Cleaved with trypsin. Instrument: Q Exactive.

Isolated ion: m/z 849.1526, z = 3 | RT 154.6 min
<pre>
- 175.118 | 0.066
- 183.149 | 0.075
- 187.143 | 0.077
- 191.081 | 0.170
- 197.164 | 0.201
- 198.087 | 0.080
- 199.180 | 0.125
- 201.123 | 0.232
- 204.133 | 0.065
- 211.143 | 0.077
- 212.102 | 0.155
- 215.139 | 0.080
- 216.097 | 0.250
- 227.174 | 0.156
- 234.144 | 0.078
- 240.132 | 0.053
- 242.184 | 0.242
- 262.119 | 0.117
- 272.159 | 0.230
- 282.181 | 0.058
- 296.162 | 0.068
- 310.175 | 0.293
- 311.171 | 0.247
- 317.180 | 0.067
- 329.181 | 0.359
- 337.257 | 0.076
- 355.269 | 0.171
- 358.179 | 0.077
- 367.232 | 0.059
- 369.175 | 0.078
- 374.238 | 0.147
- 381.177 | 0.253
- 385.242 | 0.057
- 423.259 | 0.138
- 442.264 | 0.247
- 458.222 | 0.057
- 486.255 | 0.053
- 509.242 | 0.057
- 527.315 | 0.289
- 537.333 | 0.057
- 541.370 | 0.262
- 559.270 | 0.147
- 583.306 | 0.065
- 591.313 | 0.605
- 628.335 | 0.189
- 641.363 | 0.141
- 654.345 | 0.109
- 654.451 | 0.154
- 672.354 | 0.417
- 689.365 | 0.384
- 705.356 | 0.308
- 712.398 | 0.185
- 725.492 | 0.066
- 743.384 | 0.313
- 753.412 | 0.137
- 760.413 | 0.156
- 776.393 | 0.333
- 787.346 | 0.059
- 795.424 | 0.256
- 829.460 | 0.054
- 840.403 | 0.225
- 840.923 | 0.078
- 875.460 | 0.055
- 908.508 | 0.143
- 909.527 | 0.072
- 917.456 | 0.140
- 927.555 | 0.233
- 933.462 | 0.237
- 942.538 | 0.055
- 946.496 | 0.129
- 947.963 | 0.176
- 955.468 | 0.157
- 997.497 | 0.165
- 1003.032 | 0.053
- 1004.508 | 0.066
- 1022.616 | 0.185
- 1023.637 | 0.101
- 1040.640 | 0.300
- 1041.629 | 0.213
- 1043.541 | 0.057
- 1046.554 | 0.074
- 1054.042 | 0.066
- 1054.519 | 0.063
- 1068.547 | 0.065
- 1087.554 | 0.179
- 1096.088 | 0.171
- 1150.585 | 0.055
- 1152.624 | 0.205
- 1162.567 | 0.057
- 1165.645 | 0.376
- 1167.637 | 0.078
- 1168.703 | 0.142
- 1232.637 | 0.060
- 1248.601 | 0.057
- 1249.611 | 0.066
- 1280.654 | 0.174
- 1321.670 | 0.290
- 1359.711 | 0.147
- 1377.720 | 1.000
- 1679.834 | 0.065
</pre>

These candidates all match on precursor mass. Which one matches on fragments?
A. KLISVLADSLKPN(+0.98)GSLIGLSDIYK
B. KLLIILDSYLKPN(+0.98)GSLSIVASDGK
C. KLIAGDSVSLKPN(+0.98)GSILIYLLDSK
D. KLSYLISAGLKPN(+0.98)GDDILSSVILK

The answer is A. Matched b and y ions per candidate: 20 for A, 5 for B, 5 for C and 3 for D.

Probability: 98%
Fragment ions:
* 1377.720 = y13
* 689.365 = y13 2+
* 1165.645 = y11
* 1040.640 = b10
* 310.175 = y2
* 541.370 = b5
* 795.424 = y7
* 242.184 = b2
* 927.555 = b9
* 1152.624 = y22 2+
* 1022.616 = b10-H2O
* 1280.654 = y12
* 355.269 = b3
* 1096.088 = y21 2+
* 654.451 = b6
* 1359.711 = y13-H2O
* 908.508 = y8
* 423.259 = y3
* 753.412 = y14 2+
* 946.496 = y18 2+
* 337.257 = b3-H2O
* 909.527 = b9-H2O
* 725.492 = b7
* 583.306 = int(PN(+0.98)GSLI)
* 1003.032 = y19 2+